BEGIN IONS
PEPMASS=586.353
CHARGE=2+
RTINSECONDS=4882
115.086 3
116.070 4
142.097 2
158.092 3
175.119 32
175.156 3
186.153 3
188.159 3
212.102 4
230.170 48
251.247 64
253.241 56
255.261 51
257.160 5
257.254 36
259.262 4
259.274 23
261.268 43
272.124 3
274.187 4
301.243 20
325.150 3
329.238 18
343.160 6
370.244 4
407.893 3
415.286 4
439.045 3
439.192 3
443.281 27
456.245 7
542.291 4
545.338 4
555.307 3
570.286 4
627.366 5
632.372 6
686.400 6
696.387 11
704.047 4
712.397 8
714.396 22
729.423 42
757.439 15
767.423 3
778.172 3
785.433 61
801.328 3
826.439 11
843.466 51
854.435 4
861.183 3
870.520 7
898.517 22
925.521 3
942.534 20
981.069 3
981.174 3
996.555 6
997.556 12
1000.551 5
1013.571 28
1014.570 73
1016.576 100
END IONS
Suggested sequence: [TMT6plex]-VNPSSALVR (99%)
Modifications: a TMT 6/10/11-plex tag on the N-terminus | Elemental formula: C48[13C]4H91N14[15N]O15 | Share of listed intensity explained: 43% | Bonds covered: 8 of 8 | Neutral mass: 1170.691 Da | Order taken from the database: none
Marked peaks:
y1 175.119
y2 274.187
y5 545.338
y6 632.372
y7 729.423
y8 843.466
b1 329.238
b2 443.281
b4 627.366
b5 714.396
b6 785.433
b7 898.517
y1-NH3 158.092
y2-NH3 257.160
y3-NH3 370.244
y7-NH3 712.397
y8-NH3 826.439
b5-H2O 696.387
b6-H2O 767.423
a1 301.243
a2 415.286
a5 686.400
a6 757.439
a7 870.520
int PSS 272.124
int PSSA 343.160
int PSSAL 456.245
whole tag 230.170

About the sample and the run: This sample is of Mytilus galloprovincialis origin. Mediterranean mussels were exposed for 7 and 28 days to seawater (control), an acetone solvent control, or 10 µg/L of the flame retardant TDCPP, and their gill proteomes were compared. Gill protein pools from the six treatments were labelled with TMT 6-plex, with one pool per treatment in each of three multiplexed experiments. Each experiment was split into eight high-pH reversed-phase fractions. Sample details: run type: fraction series; material: gills; mixed conditions: control, solvent control (acetone) and TDCPP 10 µg/L at 7 and 28 days; extract: high pH reversed-phase peptide fraction; fraction: fraction 6. The peptides result from digestion with trypsin. Mass spectrometer: LTQ Orbitrap Elite.